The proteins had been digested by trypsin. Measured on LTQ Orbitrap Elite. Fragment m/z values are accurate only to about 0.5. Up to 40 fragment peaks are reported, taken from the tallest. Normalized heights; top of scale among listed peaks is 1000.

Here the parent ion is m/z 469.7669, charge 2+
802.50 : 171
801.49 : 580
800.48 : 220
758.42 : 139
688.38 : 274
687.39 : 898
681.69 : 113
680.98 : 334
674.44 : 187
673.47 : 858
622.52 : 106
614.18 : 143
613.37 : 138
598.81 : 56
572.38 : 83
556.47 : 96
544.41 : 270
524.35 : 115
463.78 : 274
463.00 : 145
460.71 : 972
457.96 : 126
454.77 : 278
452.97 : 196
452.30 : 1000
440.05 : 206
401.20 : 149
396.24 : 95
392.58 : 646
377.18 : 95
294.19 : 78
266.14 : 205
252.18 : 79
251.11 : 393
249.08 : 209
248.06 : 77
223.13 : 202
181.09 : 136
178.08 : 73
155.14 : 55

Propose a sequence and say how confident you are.
HQEHILR[+6.0201] - confident

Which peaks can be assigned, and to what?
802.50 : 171 y6 M+1
801.49 : 580 y6
800.48 : 220 unknown
758.42 : 139 b6
688.38 : 274 unknown
687.39 : 898 unknown
681.69 : 113 unknown
680.98 : 334 unknown
674.44 : 187 y5 M+1
673.47 : 858 y5
622.52 : 106 unknown
614.18 : 143 unknown
613.37 : 138 unknown
598.81 : 56 unknown
572.38 : 83 unknown
556.47 : 96 unknown
544.41 : 270 y4
524.35 : 115 unknown
463.78 : 274 unknown
463.00 : 145 unknown
460.71 : 972 prec-H2O++
457.96 : 126 unknown
454.77 : 278 unknown
452.97 : 196 unknown
452.30 : 1000 unknown
440.05 : 206 unknown
401.20 : 149 y6++
396.24 : 95 unknown
392.58 : 646 unknown
377.18 : 95 b3-H2O
294.19 : 78 y2
266.14 : 205 b2
252.18 : 79 unknown
251.11 : 393 unknown
249.08 : 209 b2-NH3
248.06 : 77 b2-H2O
223.13 : 202 unknown
181.09 : 136 y1
178.08 : 73 unknown
155.14 : 55 unknown

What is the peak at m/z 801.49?
For m/z 801.49, the assignment is y6: the last 6 residues (QEHILR), charge 1+.

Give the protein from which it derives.
Transcription intermediary factor 1-beta (TRIM28, Q13263), residues 341 to 347.

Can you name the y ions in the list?
y1, y2, y4, y5 and y6.

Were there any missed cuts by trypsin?
The peptide contains none.